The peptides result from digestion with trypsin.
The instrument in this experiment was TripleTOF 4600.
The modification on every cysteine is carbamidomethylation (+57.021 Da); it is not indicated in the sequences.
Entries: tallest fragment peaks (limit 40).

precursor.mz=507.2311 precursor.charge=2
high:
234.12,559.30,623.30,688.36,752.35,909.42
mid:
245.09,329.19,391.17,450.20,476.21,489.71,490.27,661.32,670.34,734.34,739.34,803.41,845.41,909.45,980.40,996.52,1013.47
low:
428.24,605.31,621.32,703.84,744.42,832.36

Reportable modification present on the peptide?
The answer is yes: oxidation on M5.

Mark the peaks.
234.12 a2+, 329.19 y3+, 450.20 y7++, 559.30 y5-CH4SO+, 623.30 y5+, 752.35 y6+

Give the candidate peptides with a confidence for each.
NFEFM(+15.99)GPR (high)